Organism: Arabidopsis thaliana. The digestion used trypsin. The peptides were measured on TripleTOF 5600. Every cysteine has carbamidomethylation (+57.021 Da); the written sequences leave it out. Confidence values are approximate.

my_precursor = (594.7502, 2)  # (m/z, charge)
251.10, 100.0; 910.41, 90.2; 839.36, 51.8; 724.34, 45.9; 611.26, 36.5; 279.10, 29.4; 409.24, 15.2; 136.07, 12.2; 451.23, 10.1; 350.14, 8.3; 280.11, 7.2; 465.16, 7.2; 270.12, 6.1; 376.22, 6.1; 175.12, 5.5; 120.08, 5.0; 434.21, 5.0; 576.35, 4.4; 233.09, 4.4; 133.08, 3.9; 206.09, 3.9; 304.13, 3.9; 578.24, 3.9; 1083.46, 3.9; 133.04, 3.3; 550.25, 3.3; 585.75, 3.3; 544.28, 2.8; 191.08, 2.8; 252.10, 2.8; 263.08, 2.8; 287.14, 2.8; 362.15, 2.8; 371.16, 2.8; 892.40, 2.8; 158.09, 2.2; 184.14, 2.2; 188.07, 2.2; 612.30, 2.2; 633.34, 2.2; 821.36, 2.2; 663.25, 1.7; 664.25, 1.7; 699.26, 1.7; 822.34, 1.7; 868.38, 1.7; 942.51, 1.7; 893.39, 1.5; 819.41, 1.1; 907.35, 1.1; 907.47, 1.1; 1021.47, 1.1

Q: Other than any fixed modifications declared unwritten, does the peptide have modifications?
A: None to report.

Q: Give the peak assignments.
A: 175.12: y1; 451.23: y3; 611.26: y4; 724.34: y5; 839.36: y6; 910.41: y7; 279.10: b2; 350.14: b3; 465.16: b4; 578.24: b5; 158.09: y1-NH3; 287.14: y2-NH3; 821.36: y6-H2O; 822.34: y6-NH3; 892.40: y7-H2O; 893.39: y7-NH3; 251.10: a2; 550.25: a5; 585.75: precursor-H2O^2+; 120.08: F immonium; 133.04: C(cam) immonium; 136.07: Y immonium

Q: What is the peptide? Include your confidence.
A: DYADLCFER (prob. 99%)